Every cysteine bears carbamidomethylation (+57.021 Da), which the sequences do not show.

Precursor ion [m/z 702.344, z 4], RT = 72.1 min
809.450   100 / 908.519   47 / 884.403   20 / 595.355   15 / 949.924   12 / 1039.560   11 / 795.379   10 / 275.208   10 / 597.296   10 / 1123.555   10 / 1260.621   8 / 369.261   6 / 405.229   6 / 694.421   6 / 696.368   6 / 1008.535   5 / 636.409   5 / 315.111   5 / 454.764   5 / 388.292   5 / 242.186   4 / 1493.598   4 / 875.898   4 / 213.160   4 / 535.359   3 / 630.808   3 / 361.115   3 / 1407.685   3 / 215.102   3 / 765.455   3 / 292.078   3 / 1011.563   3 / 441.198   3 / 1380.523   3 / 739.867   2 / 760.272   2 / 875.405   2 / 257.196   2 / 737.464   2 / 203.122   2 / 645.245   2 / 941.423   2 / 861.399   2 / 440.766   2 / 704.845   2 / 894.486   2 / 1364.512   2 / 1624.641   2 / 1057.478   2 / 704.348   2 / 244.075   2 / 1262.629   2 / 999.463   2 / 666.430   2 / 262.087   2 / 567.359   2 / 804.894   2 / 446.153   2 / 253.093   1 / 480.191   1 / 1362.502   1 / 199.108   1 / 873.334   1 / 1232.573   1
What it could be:
#1 LVRPEVDVMCT[Formyl]AFHDNEETFLKK: fairly confident
Calculated mass: 2805.3466 Da
Order not fixed by the main ion series: L1-V2, P4-E5, C10-T11
Matched peaks:
y2: 275.208
y3: 388.292
y4: 535.359
y5: 636.409
y6: 765.455
y7: 894.486
y8: 1008.535
y9: 1123.555
y10: 1260.621
y10 2+: 630.808
y11: 1407.685
y11 2+: 704.348
y12 2+: 739.867
y14 2+: 884.403
y15 2+: 949.924
y16 2+: 999.463
b2: 213.160
b3: 369.261
b5: 595.355
b6: 694.421
b7: 809.450
b7 2+: 405.229
b8: 908.519
b8 2+: 454.764
b9: 1039.560
y2-H2O: 257.196
y13-H2O 2+: 795.379
y14-H2O 2+: 875.405
y14-NH3 2+: 875.898
a5: 567.359
a6: 666.430
a9: 1011.563
internal VD: 215.102
internal LK: 242.186
internal HD: 253.093
internal MC: 292.078
internal CT[Formyl]A: 361.115
internal PEVD: 441.198
y11 2+ 13C: 704.845

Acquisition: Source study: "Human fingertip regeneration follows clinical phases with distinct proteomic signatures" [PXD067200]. In terms of species, the sample is from Homo sapiens. Recorded for this sample: material: wound fluid; clinical group: fingertip amputation wound; treatment: silicone finger cap. Digestion of the proteins employed trypsin. The data come from Q Exactive HF.